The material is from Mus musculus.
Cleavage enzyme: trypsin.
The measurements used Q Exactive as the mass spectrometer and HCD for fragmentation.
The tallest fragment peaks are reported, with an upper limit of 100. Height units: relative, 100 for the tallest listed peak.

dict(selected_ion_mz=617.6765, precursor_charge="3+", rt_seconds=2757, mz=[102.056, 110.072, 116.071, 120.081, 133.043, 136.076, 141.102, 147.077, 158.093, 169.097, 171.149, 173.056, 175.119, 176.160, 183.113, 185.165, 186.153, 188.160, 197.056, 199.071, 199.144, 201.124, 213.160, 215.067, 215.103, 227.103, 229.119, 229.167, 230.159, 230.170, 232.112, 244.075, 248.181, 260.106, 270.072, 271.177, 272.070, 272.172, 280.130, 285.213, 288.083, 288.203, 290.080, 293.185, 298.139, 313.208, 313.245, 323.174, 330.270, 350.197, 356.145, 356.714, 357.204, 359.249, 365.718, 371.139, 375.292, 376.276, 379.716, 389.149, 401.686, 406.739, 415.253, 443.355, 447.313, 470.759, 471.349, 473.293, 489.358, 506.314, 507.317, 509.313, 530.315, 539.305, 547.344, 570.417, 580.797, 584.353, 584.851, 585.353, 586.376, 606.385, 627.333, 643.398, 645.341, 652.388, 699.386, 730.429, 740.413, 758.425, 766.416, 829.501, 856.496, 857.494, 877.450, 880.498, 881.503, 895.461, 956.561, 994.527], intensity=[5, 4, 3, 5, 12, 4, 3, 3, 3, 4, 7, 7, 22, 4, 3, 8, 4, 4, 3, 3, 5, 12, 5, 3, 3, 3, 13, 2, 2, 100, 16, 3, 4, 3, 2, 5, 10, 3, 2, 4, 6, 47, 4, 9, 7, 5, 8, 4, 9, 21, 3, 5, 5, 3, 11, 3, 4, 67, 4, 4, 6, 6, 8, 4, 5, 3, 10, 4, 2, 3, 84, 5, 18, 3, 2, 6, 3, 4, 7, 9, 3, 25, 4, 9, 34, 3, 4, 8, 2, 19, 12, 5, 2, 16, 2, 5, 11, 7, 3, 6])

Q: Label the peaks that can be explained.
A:
102.056  E immonium
133.043  C(cam) immonium
173.056  b2
230.170  tag ion
270.072  b3-H2O
288.083  b3
323.174  b4 2+
359.249  y1-NH3
371.139  internal-VEC(+57.02)-H2O
376.276  y1
379.716  b5 2+
389.149  internal-VEC(+57.02)
507.317  y2
530.315  internal-GDK(+229.16)
570.417  internal-K(+229.16)LV
586.376  internal-DK(+229.16)L
606.385  y3
627.333  b4-H2O
643.398  internal-GDK(+229.16)L
645.341  b4
730.429  a5
740.413  b5-H2O
758.425  b5
766.416  y4
829.501  a6
857.494  b6
877.450  y5-H2O
895.461  y5
956.561  b7
994.527  y6

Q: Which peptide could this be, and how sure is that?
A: DGDK(+229.16)LVVEC(+57.02)VMK(+229.16)
Est. probability: 0.99

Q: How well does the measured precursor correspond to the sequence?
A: Referenced to the computed m/z of 617.6755, the error is +1.6 ppm.

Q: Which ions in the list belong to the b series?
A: b2, b3, b4, b5, b6 and b7.